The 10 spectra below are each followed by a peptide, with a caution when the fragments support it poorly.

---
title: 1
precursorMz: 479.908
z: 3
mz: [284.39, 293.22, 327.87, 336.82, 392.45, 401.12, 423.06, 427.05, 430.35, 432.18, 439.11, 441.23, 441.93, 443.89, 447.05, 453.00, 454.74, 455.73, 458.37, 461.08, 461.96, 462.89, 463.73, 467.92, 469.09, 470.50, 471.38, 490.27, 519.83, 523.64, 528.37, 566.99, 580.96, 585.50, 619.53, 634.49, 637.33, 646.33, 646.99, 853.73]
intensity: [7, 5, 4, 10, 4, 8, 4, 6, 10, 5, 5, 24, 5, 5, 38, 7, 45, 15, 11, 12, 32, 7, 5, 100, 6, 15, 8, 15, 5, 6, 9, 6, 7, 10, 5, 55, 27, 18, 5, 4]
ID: RVAGGSGSES[+79.9663]PLLK (confidence 0.98)
PTMs: phosphorylation on S10; Share of listed intensity explained: 23%; Source protein: Phosphatidylserine synthase 2 (Ptdss2, Q9Z1X2); Protein positions: 7-20; Observed mass: 1436.702 Da
Marked peaks:
mz,ion
470.50,y4
637.33,y5
441.23,b5
528.37,b6
585.50,b7
293.22,b7++
336.82,b8++
646.33,b13++
490.27,y9-H2O++

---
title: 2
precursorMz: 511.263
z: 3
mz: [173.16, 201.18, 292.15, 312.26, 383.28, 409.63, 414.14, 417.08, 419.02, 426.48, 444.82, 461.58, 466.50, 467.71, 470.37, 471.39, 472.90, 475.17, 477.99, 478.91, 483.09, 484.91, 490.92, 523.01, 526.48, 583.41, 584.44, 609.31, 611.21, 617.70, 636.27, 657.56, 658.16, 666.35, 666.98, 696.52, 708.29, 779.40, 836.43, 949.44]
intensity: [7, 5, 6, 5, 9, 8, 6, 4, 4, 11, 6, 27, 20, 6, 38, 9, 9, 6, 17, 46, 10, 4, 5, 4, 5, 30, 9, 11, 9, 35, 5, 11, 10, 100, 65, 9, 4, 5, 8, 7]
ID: TVSRS[+79.9663]PQLLSAHR (confidence 0.75) / TVS[+79.9663]RSPQLLSAHR (confidence 0.20)
These differ only in where the modification sits.
Source protein: Rho guanine nucleotide exchange factor 26 (Arhgef26, D3YYY8); Protein positions: 75-87; Observed mass: 1530.767 Da
Marked peaks under the best match:
mz,ion
312.26,y2
383.28,y3
470.37,y4
583.41,y5
292.15,y5++
696.52,y6
461.58,y8++
666.35,y11++
444.82,y11+++
477.99,y12+++
201.18,b2
708.29,b6
836.43,b7
419.02,b7++
949.44,b8
475.17,b8++
617.70,y11-H3PO4++
657.56,y11-H2O++
426.48,b8-H3PO4++
466.50,b8-H2O++
483.09,b9-H3PO4++
523.01,b9-H2O++
526.48,b10-H3PO4++
173.16,a2
409.63,b7-H2O++ or y10-H2O+++
611.21,b5 or b11++
478.91,prec-H3PO4+++
471.39,y4 isotope
584.44,y5 isotope

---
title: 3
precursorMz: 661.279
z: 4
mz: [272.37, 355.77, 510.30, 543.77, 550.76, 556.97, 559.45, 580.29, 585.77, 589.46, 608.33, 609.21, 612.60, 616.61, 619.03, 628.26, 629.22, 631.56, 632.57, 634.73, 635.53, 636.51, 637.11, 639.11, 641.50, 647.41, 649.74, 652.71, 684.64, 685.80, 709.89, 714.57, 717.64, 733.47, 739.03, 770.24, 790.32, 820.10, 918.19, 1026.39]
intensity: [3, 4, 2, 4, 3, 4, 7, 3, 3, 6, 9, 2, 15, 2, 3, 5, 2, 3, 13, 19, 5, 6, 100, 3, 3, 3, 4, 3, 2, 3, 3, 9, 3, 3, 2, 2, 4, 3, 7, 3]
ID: RRT[+79.9663]FS[+79.9663]YDEIHGQDSGAEDSIAK (confidence 0.70) / RRTFS[+79.9663]Y[+79.9663]DEIHGQDSGAEDSIAK (confidence 0.10) / another sequence or form (confidence 0.20)
These differ only in where the modification sits.
Observed mass: 2641.087 Da
Marked peaks under the best match:
mz,ion
714.57,y14++
608.33,b8++
272.37,b4-H3PO4++
355.77,b5-H3PO4++
559.45,b8-H3PO4++
612.60,y17+++ or b14-H2O+++
637.11,prec-H3PO4++++

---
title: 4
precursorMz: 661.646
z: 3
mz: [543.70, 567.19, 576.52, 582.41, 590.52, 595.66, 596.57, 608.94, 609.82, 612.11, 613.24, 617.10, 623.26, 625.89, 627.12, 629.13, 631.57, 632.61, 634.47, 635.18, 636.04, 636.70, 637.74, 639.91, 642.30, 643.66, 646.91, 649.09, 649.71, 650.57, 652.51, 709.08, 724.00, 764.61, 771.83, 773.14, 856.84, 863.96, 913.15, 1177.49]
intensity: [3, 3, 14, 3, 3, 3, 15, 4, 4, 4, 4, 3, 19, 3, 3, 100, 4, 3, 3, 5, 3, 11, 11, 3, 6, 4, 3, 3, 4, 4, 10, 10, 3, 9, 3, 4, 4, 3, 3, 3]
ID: TGS[+79.9663]LQLSSTS[+79.9663]IGTSSLKR (confidence 0.20) / TGS[+79.9663]LQLSS[+79.9663]TSIGTSSLKR (confidence 0.15) / TGS[+79.9663]LQLSSTSIGTSS[+79.9663]LKR (confidence 0.10) / TGS[+79.9663]LQLSSTSIGTS[+79.9663]SLKR (confidence 0.10) / another sequence or form (confidence 0.45)
These differ only in where the modification sits.
Observed mass: 1981.916 Da
Marked peaks under the best match:
mz,ion
590.52,y5
652.51,y12++
709.08,y13++
773.14,y14++
913.15,y16++
567.19,b5
646.91,b12++
724.00,y14-H3PO4++
863.96,y16-H3PO4++
576.52,y16-H3PO4+++
582.41,b6-H3PO4
629.13,prec-H3PO4+++

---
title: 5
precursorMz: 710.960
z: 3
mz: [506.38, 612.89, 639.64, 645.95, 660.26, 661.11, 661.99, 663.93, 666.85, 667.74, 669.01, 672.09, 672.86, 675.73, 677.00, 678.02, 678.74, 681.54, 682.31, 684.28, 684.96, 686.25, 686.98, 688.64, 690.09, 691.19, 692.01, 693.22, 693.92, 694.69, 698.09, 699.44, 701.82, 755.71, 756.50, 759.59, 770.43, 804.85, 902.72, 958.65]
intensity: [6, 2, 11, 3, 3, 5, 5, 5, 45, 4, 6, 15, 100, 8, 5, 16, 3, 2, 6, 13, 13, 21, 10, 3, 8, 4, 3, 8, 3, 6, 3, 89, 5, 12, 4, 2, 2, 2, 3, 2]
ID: QS[+79.9663]PSSS[+79.9663]PTHERSPSPSFR (confidence 0.20) / QS[+79.9663]PSSSPTHERSPS[+79.9663]PSFR (confidence 0.10) / another sequence or form (confidence 0.70)
These differ only in where the modification sits.
Observed mass: 2129.858 Da
Marked peaks under the best match:
mz,ion
506.38,y4
699.44,y12++
678.02,b11++

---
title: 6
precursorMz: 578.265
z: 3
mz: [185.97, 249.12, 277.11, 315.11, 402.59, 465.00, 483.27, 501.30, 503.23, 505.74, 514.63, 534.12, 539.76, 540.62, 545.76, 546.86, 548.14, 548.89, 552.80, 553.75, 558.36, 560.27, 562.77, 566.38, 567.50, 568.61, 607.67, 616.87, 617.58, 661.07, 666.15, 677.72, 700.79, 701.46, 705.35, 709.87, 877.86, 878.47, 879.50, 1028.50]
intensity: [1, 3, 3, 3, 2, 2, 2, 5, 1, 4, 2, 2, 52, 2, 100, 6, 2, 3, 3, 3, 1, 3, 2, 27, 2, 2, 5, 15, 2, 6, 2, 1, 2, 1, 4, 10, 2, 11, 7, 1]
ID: GGSISVQVNSVKFDS[+79.9663]E (confidence 0.85) / GGSISVQVNS[+79.9663]VKFDSE (confidence 0.05)
These differ only in where the modification sits.
PTMs: phosphorylation on S15; Share of listed intensity explained: 48%; Source protein: Nucleolar and coiled-body phosphoprotein 1 (Nolc1, E9Q5C9); Protein positions: 687-702; Observed mass: 1731.773 Da
Marked peaks under the best match:
mz,ion
705.35,y5
552.80,y9++
616.87,y10++
501.30,b6
1028.50,b11
617.58,y11-H3PO4++
661.07,y12-H3PO4++
483.27,b6-H2O
709.87,y12++ or b14++
545.76,prec-H3PO4+++

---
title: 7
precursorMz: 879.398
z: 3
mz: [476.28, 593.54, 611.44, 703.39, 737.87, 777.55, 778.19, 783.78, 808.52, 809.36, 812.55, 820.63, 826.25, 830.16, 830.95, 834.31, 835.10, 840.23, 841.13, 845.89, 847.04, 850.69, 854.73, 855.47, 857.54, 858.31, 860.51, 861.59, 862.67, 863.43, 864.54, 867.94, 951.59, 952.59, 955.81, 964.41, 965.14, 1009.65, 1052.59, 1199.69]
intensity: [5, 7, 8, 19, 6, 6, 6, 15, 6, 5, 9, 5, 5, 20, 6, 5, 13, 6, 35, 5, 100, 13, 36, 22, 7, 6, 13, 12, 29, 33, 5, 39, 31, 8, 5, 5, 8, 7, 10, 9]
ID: NSS[+79.9663]PRSPTNSSEIFTPAHEENVR (confidence 0.35) / NSSPRS[+79.9663]PTNSSEIFTPAHEENVR (confidence 0.35) / NS[+79.9663]SPRSPTNSSEIFTPAHEENVR (confidence 0.15) / another sequence or form (confidence 0.15)
These differ only in where the modification sits.
Source protein: Mapk-regulated corepressor-interacting protein 1 (Mcrip1, Q3UGS4); Protein positions: 16-38; Observed mass: 2635.172 Da
Marked peaks under the best match:
mz,ion
854.73,y7
951.59,y8
1052.59,y9
1199.69,y10
808.52,y14++
812.55,y21+++
611.44,b6-H3PO4 or y16+++
847.04,prec-H3PO4+++
952.59,y8 isotope

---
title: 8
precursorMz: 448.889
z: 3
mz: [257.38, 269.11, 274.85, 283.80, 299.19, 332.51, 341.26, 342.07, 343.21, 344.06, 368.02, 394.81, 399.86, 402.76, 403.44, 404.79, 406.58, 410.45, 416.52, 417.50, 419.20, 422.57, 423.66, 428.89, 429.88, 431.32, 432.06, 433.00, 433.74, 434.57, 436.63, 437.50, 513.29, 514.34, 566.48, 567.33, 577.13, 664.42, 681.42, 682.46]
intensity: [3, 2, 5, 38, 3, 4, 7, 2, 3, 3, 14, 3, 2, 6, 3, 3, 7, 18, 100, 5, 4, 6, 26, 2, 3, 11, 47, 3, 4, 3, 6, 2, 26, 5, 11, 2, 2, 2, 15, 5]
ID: RRPSS[+79.9663]PAPGPSR (confidence 0.75) / RRPS[+79.9663]SPAPGPSR (confidence 0.10)
These differ only in where the modification sits.
Source protein: Histone H3-like centromeric protein A (Cenpa, O35216); Protein positions: 12-23; Observed mass: 1343.645 Da
Marked peaks under the best match:
mz,ion
513.29,y5
681.42,y7
410.45,b3
664.42,b5
566.48,b5-H3PO4
368.02,b7-H3PO4++
283.80,b5-H3PO4++ or y6-H2O++
514.34,y5 isotope
567.33,b5-H3PO4 isotope
682.46,y7 isotope

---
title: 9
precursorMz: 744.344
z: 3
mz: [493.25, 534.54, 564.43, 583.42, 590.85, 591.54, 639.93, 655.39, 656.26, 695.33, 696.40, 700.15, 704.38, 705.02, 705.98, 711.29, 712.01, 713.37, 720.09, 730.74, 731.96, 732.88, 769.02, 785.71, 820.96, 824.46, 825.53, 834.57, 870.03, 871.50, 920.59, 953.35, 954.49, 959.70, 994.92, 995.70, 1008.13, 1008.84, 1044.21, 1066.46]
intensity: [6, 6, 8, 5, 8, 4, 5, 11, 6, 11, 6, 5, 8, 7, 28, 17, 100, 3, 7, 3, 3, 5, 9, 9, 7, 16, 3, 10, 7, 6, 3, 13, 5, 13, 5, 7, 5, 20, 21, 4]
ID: KAPKEELAS[+79.9663]DLEEM[+15.9949]ATSSAK (confidence 0.90)
PTMs: phosphorylation on S9 and oxidation on M14; Share of listed intensity explained: 43%; Source protein: Nucleolar protein 56 (Nop56, Q9D6Z1); Protein positions: 505-524; Observed mass: 2230.010 Da
Marked peaks:
mz,ion
493.25,y5
564.43,y6
711.29,y7
834.57,b14++
870.03,b15++
920.59,b16++
785.71,b14-H3PO4++
820.96,b15-H3PO4++
871.50,b16-H3PO4++
655.39,a6
712.01,prec-H3PO4+++

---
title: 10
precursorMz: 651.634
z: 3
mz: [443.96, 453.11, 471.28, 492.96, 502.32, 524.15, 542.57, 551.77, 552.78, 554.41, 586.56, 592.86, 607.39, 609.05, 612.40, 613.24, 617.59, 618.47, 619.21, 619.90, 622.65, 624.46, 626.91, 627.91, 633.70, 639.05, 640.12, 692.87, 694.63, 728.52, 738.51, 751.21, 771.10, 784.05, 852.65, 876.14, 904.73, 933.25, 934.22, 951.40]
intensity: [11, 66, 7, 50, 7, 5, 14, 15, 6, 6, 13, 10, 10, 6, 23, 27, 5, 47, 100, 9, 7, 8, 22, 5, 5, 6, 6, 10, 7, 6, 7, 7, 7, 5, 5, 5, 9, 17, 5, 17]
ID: S[+79.9663]DSQAS[+79.9663]LTVPLSPHVVR (confidence 0.30) / SDS[+79.9663]QASLTVPLS[+79.9663]PHVVR (confidence 0.25) / SDS[+79.9663]QAS[+79.9663]LTVPLSPHVVR (confidence 0.20) / S[+79.9663]DSQASLTVPLS[+79.9663]PHVVR (confidence 0.10) / another sequence or form (confidence 0.15)
These differ only in where the modification sits.
Source protein: Guanine nucleotide exchange protein SMCR8 (Smcr8, Q3UMB5); Protein positions: 486-502; Observed mass: 1951.880 Da
Marked peaks under the best match:
mz,ion
607.39,y5
904.73,y8
453.11,y8++
502.32,y9++
692.87,y12++
728.52,y13++
443.96,y8-H2O++
471.28,b5-H3PO4
751.21,b7-H3PO4
951.40,b9-H3PO4
619.21,prec-H3PO4+++

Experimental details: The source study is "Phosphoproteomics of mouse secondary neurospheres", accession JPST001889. Biological source: Mus musculus. Peptides were produced with trypsin as the protease. Mass spectrometer: LTQ Orbitrap. The fragment scans are low resolution (about ±0.5 m/z).